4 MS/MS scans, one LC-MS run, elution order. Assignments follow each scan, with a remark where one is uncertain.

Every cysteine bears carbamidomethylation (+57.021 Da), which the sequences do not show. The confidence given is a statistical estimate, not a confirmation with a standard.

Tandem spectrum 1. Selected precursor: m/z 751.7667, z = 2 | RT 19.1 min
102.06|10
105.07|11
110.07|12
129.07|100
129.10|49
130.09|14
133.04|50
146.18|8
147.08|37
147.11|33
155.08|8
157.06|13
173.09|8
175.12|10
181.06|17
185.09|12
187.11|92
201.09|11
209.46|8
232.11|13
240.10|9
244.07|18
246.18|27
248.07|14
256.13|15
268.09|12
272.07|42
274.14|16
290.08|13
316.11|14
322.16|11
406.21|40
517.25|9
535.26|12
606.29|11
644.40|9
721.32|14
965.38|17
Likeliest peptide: ECSCDEDAECVK as its M+1 isotope (very strong)
Mods: only the fixed ones | Calculated mass: 1500.5167 Da | Share of listed intensity explained: 43% | Backbone bonds with an ion: 8 of 11 | Protein match: Uncharacterized protein (A0A7I4Y391) | Protein's organism: Haemonchus contortus | Measured neutral mass: 1501.519 Da (M+1 peak) | Residues the ladder does not order: E1-C2, S3-C4, D5-E6
Peak labels:
m/z 102.06: a1
m/z 129.10: y1-H2O
m/z 130.09: y1-NH3
m/z 133.04: C(cam) immonium
m/z 147.11: y1
m/z 246.18: y2
m/z 272.07: b2-H2O
m/z 290.08: b2
m/z 316.11: internal EDA
m/z 406.21: y3
m/z 517.25: y4-H2O
m/z 535.26: y4
m/z 606.29: y5
m/z 721.32: y6
m/z 965.38: y8

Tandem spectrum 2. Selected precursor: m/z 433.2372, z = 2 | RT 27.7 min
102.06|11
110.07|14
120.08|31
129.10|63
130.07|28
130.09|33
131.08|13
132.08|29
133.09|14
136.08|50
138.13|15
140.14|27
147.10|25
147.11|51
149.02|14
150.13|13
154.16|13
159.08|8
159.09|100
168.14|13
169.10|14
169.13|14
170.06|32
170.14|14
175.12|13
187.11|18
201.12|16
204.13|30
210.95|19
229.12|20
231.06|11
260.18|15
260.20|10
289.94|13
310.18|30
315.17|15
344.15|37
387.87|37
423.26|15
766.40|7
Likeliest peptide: VDDLLYK (moderate); alternatively IAEEIYK (very weak)
The evidence is split between these peptides.
Measured neutral mass: 864.460 Da
Peak labels for the first candidate:
m/z 129.10: y1-H2O
m/z 130.09: y1-NH3
m/z 136.08: Y immonium
m/z 147.11: y1
m/z 187.11: a2
m/z 310.18: y2
m/z 344.15: internal DDL
m/z 423.26: y3
m/z 766.40: y6

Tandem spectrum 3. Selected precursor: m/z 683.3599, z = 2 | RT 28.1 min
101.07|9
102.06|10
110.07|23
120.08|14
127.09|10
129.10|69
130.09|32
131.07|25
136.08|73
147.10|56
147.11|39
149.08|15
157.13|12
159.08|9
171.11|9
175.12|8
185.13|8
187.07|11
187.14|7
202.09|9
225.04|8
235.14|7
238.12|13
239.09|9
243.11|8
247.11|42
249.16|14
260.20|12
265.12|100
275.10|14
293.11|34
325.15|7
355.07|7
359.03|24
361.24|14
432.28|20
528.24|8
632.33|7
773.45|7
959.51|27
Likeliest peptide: EYIGEQNVATIK as its M+1 isotope (very strong)
Mods: none | Calculated mass: 1363.6983 Da | Share of listed intensity explained: 60% | Backbone bonds with an ion: 7 of 11 | Protein match: WW domain-containing protein (A0A7I4YXI6) | Protein's organism: Haemonchus contortus | Measured neutral mass: 1364.705 Da (M+1 peak) | Residues the ladder does not order: E1-Y2, G4-E5, Q6-V8
Peak labels:
m/z 101.07: Q immonium
m/z 102.06: a1
m/z 129.10: y1-H2O
m/z 130.09: y1-NH3
m/z 136.08: Y immonium
m/z 147.11: y1
m/z 159.08: internal GE-CO
m/z 171.11: internal IG
m/z 187.07: internal GE
m/z 243.11: internal QN
m/z 260.20: y2
m/z 265.12: a2
m/z 275.10: b2-H2O
m/z 293.11: b2
m/z 361.24: y3
m/z 432.28: y4
m/z 773.45: y7
m/z 959.51: y9

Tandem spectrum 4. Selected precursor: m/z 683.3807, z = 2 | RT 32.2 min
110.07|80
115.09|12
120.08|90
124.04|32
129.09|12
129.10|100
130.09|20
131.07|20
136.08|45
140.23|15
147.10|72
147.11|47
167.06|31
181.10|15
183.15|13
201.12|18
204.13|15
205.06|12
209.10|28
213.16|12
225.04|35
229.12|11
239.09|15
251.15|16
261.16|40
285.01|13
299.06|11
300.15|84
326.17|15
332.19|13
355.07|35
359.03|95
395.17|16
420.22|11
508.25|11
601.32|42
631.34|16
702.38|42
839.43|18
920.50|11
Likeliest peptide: ADILLHAADLAGGK as its M+1 isotope (very strong)
Mods: none | Calculated mass: 1363.7460 Da | Share of listed intensity explained: 41% | Backbone bonds with an ion: 8 of 13 | Measured neutral mass: 1364.747 Da (M+1 peak) | Residues the ladder does not order: A1-I3, A8-L10
Peak labels:
m/z 110.07: H immonium
m/z 129.10: y1-H2O
m/z 130.09: y1-NH3
m/z 147.11: y1
m/z 204.13: y2
m/z 261.16: y3
m/z 300.15: b3
m/z 332.19: y4
m/z 395.17: internal HAAD
m/z 420.22: y9²⁺
m/z 631.34: y7
m/z 702.38: y8
m/z 839.43: y9

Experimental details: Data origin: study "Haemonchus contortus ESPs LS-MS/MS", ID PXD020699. The specimen is from Haemonchus contortus. The sample: material: excretory-secretory products. Cleaved with trypsin. Peptides were fragmented with HCD and the spectra were recorded on Q Exactive.